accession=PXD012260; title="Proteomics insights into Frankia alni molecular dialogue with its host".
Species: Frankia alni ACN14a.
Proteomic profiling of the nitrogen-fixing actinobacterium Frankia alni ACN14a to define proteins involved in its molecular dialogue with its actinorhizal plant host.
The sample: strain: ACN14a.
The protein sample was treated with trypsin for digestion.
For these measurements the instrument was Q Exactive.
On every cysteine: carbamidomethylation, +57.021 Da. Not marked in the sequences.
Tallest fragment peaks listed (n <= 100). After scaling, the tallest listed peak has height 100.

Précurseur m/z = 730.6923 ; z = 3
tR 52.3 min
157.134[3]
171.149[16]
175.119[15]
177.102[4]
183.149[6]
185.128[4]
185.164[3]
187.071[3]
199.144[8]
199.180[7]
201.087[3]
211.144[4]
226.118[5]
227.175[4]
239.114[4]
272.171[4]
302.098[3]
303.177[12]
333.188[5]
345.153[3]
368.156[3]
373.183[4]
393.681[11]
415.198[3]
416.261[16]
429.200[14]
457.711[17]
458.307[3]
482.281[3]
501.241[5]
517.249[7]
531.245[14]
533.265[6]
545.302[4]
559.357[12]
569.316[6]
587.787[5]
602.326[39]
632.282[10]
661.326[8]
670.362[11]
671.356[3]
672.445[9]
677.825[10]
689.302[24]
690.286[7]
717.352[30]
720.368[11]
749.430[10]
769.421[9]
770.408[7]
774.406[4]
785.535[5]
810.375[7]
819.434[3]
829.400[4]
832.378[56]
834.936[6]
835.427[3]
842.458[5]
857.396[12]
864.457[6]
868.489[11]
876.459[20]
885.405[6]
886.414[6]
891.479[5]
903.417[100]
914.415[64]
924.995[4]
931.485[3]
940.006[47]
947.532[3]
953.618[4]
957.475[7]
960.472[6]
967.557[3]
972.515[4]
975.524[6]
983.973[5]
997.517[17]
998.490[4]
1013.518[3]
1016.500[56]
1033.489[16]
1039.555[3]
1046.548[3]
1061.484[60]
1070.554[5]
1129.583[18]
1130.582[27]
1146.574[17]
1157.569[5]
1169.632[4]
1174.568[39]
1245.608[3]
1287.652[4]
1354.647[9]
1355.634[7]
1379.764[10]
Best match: RSEGAMGPAGFLIADDGEIGAR
Assignment confidence: 99%
Chemical formula: C92H148N28O32S
Precursor mass error: +0.7 ppm
Observed mass: 2189.055 Da
Fragment annotation: 903.417 [y9] | 914.415 [b10] | 1061.484 [b11] | 1016.500 [y10] | 832.378 [y8] | 602.326 [y6] | 1174.568 [b12] | 717.352 [y7] | 689.302 [b7] | 1129.583 [y11] | 1146.574 [a12] | 457.711 [b10++] | 416.261 [y4] | 1033.489 [a11] | 175.119 [y1] | 531.245 [b11++] | 429.200 [b9++] | 857.396 [b9] | 303.177 [y3] | 393.681 [b8++] | 632.282 [b6] | 199.180 [int. LI-CO] | 886.414 [a10] | 885.405 [y9-H2O] | 501.241 [b5] | 226.118 [int. GPA] | 587.787 [b12++] | 185.128 [int. IA] | 998.490 [y10-H2O] | 227.175 [int. LI] | 545.302 [y5] | 829.400 [a9] | 373.183 [b3] | 1287.652 [b13] | 157.134 [int. IA-CO] | 345.153 [b7++] | 187.071 [int. EG] | 302.098 [int. ADD]